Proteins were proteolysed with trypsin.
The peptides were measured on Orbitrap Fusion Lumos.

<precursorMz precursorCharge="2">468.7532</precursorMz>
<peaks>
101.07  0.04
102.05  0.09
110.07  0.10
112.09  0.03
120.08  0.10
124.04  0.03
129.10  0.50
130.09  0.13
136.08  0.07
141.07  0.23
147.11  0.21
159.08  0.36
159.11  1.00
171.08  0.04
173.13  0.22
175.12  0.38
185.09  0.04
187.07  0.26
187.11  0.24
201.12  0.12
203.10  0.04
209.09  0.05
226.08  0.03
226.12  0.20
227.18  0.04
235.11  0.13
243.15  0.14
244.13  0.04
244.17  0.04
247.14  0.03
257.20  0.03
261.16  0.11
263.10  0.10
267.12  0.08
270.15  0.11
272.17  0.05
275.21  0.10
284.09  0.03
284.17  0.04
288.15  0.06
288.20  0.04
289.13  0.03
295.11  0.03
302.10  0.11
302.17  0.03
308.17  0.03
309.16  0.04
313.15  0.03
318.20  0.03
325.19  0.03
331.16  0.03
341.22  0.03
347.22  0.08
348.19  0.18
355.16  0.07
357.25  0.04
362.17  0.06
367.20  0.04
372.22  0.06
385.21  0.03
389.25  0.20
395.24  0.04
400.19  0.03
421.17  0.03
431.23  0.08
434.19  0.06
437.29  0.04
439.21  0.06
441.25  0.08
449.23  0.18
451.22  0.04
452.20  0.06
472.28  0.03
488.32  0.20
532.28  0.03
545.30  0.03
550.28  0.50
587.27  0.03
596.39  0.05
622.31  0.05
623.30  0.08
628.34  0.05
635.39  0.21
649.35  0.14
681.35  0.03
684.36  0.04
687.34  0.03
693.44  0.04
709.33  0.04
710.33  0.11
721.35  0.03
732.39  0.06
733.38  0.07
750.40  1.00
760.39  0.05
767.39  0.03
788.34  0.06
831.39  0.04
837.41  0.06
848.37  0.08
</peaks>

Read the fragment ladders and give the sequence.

Neutral mass 935.492 Da (precursor m/z 468.7532, 2+).

y ladder, starting at 19.018 for water plus a proton, read from the C-terminus:
y1 147.11: +128.09 = K
y2 261.16: +114.05 = N
y3 348.19: +87.03 = S
y4 449.23: +101.04 = T
y5 550.28: +101.05 = T
y6 649.35: +99.07 = V
y7 750.40: +101.05 = T
What is left from the last y ion to MH+: 186.10 = perhaps W, or S + V (order unknown)

b series read N-terminus first; origin at a proton (1.007):
b2 187.11: +186.10 = perhaps S + V (order unknown)
b3 288.15: +101.04 = T

So far the sequence reads [gap 186.10]TVTTSNK, with masses in place of the unread parts.

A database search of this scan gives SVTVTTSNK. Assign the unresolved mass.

186.10: SV, 186.100 by calculation
Total: 935.492 Da calculated, 935.492 Da from the precursor.

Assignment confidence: 0.99
Annotated peaks:
a2 159.11
y7 750.40
y5 550.28
y1-H2O 129.10
b2 187.11
y1 147.11
y4 449.23
y3 348.19
y2-H2O 243.15
y6 649.35
y1-NH3 130.09
b3-H2O 270.15
y2 261.16
y4-H2O 431.23
y7-H2O 732.39
b3 288.15
y2-NH3 244.13
internal-TVT 302.17
y3-NH3 331.16
y5-H2O 532.28
Likely co-fragmented peptide: GEDFVNKK (2+), giving b2 187.07, y2 275.21, b3 302.10, y3 389.25, y4 488.32, y5 635.39